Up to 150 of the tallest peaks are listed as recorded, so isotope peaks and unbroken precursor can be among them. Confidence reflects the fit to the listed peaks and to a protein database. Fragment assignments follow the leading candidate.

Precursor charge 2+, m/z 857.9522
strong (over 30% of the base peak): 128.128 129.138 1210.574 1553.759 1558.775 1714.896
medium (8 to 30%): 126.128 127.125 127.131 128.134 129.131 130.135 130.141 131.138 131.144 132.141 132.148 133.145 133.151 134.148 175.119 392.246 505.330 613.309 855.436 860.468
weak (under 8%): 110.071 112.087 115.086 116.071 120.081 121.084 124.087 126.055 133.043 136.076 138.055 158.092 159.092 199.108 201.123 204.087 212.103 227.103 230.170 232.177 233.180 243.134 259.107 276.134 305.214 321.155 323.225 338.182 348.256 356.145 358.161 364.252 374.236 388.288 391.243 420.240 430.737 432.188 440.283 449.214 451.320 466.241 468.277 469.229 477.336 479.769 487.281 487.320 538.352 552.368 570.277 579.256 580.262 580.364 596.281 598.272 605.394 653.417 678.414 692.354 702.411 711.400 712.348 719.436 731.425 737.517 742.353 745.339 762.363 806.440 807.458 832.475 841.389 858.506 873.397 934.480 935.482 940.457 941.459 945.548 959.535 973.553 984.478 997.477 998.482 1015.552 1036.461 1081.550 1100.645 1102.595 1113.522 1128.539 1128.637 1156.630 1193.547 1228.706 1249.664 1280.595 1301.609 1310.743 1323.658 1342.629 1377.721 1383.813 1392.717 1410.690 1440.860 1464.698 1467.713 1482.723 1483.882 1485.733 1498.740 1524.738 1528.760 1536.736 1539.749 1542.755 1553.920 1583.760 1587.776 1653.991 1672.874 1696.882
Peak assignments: [(1714.896, "precursor"), (1210.574, "y9"), (128.128, "reporter"), (129.138, "reporter"), (126.128, "reporter"), (127.131, "reporter"), (127.125, "reporter"), (128.134, "reporter"), (130.141, "reporter"), (133.145, "reporter"), (131.144, "reporter"), (129.131, "reporter"), (132.148, "reporter"), (131.138, "reporter"), (130.135, "reporter"), (132.141, "reporter"), (134.148, "reporter"), (133.151, "reporter"), (392.246, "b1"), (505.330, "b2"), (613.309, "y4"), (860.468, "b5"), (175.119, "y1"), (855.436, "y6"), (984.478, "y7"), (1323.658, "y10"), (1102.595, "b7"), (120.081, "imm F"), (477.336, "a2"), (305.214, "tag ion"), (731.425, "b4"), (356.145, "int(PEE)"), (136.076, "imm Y"), (598.272, "int(PEELE)"), (1193.547, "y9-NH3"), (487.320, "b2-H2O"), (973.553, "b6"), (1249.664, "b8"), (321.155, "y2-NH3"), (364.252, "a1"), (469.229, "int(IPEE)"), (742.353, "y5"), (158.092, "y1-NH3"), (1113.522, "y8"), (338.182, "y2"), (745.339, "int(PEELEF)"), (596.281, "y4-NH3"), (466.241, "y3"), (1377.721, "b9"), (832.475, "a5"), (449.214, "y3-NH3"), (112.087, "imm R-NH3"), (121.084, "imm F iso1")]
Top candidate: (+304.21)-SIPEELEFQYR (prob. 0.99)
Mods: a TMTpro tag on the N-terminus
Monoisotopic mass: 1713.8898 Da
Precursor mass error: +0.0 ppm
From protein: Zyg-11 related, cell cycle regulator (Zer1, A0ABK0LLN4)
Position in protein: 573-583
Organism: Rattus norvegicus
Precursor neutral mass: 1713.890 Da
Peptide ends: one end was not made by the enzyme

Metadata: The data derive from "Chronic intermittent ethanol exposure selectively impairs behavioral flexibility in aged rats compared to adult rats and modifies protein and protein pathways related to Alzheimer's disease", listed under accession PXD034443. Source species: Rattus norvegicus. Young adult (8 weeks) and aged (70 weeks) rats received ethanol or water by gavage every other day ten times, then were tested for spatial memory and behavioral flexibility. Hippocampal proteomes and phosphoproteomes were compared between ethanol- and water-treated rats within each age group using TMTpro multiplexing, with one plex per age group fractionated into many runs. Sample details: material: hippocampus; time: young adult (8 weeks old at start); tmt mix: ethanol gavage and water gavage rats; fraction: 17. Digested with trypsin. Tandem mass spectra were obtained on Q Exactive HF.